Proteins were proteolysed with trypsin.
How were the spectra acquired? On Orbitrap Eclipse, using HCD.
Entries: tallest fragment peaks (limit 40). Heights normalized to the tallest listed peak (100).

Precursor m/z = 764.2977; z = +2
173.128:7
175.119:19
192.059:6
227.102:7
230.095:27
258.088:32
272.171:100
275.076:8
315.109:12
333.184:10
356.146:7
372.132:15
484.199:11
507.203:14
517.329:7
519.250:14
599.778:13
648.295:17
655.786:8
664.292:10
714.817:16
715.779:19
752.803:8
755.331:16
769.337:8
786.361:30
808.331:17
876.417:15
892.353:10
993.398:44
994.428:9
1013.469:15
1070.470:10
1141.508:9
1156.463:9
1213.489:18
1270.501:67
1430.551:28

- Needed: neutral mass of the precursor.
  Evaluating 2 × (m/z − 1.00728) gives 1526.581 Da.

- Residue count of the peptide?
  The peptide is 14 residues long.

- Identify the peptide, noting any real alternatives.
  PC[Carbamidomethyl]GGYGQC[Carbamidomethyl]EGEGTR
Posterior probability: 0.99

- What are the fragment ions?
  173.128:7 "none"
175.119:19 "y1"
192.059:6 "none"
227.102:7 "none"
230.095:27 "a2"
258.088:32 "b2"
272.171:100 "none"
275.076:8 "none"
315.109:12 "b3"
333.184:10 "y3"
356.146:7 "none"
372.132:15 "b4"
484.199:11 "none"
507.203:14 "none"
517.329:7 "none"
519.250:14 "y5"
599.778:13 "none"
648.295:17 "y6"
655.786:8 "none"
664.292:10 "none"
714.817:16 "none"
715.779:19 "y13++"
752.803:8 "none"
755.331:16 "none"
769.337:8 "none"
786.361:30 "none"
808.331:17 "y7"
876.417:15 "none"
892.353:10 "none"
993.398:44 "y9"
994.428:9 "none"
1013.469:15 "none"
1070.470:10 "none"
1141.508:9 "none"
1156.463:9 "y10"
1213.489:18 "y11"
1270.501:67 "y12"
1430.551:28 "y13"

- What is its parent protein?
  protein disulfide-isomerase (Creld1, G3GX32), residues 162 to 175.

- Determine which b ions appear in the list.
  b2, b3 and b4.

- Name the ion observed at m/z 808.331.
  It is y7 at m/z 808.331: the last 7 residues (CEGEGTR), charge 1+.